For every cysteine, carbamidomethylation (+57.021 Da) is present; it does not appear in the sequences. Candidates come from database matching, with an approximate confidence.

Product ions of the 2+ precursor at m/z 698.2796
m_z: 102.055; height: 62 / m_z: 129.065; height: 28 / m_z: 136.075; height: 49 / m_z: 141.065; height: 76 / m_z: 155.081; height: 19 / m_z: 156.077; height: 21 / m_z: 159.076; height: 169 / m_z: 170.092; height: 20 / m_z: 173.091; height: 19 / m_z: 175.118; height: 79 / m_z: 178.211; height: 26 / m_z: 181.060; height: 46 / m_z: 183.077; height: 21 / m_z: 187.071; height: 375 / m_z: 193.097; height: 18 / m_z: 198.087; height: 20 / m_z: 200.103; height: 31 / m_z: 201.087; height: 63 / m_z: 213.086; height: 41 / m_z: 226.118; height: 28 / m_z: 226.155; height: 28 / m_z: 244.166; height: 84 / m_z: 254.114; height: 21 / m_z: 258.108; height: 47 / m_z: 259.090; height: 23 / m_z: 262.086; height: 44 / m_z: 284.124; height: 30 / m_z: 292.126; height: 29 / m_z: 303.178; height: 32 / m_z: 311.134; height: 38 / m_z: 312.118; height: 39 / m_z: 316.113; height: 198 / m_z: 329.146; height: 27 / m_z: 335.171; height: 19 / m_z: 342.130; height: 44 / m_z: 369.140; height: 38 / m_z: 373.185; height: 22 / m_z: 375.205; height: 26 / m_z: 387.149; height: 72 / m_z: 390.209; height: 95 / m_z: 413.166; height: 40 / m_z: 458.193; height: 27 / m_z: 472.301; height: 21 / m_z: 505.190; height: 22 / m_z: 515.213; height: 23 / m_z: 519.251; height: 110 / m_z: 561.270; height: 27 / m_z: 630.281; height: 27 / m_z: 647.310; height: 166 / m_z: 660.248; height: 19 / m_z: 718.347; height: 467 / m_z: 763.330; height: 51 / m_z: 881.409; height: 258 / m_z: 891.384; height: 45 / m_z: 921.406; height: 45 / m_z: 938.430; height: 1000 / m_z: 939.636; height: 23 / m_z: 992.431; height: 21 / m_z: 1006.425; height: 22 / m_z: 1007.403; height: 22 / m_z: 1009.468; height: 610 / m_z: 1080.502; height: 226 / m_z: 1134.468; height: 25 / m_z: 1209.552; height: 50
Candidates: {"NM(ox)QDGASDGEMPK": "90%"}
Modifications: oxidation on M2; Share of listed intensity explained: 8%; Neutral mass: 1394.545 Da; Residues the ladder does not order: N1-M2, G5-A6, S7-D8, G9-E10, P12-K13
Identified fragments: 102.055: immonium E; 198.087: b2-CH4SO; 226.155: y2-H2O; 244.166: y2; 262.086: b2; 375.205: y3; 561.270: y5; 763.330: y7; 891.384: y9; 1006.425: y10; 1134.468: y11

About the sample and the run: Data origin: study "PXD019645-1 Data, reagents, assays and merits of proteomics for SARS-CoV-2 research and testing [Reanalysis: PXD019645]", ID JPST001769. Peptides were produced with trypsin as the protease. The experiment used Orbitrap Fusion Lumos as its mass spectrometer.